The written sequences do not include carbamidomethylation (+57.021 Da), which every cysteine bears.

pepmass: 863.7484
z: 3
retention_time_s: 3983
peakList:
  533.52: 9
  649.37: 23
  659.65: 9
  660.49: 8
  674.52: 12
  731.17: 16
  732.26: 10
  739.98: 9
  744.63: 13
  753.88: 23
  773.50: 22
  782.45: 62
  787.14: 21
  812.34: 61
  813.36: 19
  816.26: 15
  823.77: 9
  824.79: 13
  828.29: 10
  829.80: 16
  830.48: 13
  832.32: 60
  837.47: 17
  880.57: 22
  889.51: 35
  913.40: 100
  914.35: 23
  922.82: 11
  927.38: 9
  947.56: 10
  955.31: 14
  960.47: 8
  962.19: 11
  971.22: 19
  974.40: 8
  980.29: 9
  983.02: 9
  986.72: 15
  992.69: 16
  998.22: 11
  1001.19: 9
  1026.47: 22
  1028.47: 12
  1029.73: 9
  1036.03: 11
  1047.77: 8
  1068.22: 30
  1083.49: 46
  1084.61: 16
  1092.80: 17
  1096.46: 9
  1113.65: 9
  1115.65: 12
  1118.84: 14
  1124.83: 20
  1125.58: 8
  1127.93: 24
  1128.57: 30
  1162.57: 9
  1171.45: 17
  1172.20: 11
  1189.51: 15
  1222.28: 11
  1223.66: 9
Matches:
1. ESEEMGGKVELFGLGITYDQASTK, very high, 99%
Modified residues: none | Chemical formula: C112H177N27O41S | Precursor error: -3.2 ppm | Explained intensity: 45% | Backbone bonds with an ion: 9 of 23 | From protein: Microtubule-associated protein 2 (Map2, P20357) | Protein positions: 981-1004 | Neutral mass: 2588.223 Da | Residues the ladder does not order: E1-M5, G6-L11, F12-L14, Q20-A21, S22-K24
Matched peaks: 649.37 y6, 753.88 b14^2, 782.45 b15^2, 812.34 y7, 813.36 y7 iso1, 889.51 b17^2, 913.40 y8, 914.35 y8 iso1, 971.22 b18^2, 992.69 y19^2, 1026.47 y9, 1028.47 b19^2, 1083.49 y10, 1084.61 y10 iso1, 1127.93 b21^2, 1171.45 b11-H2O or b22^2, 1189.51 b11

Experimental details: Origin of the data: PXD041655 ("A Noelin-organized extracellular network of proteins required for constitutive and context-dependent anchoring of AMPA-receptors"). The study's record names Mus musculus and Rattus norvegicus. Conditions of this sample: method: Orbitrap Elite, nanoLC-MS/MS, CID top-10, positive; genotype: wild type; treatment: affinity purification with anti-GluA1-4 antibody mix. Protein digestion was performed with trypsin. Fragmentation type: CID. MS2 resolution: low (0.5 m/z tolerance).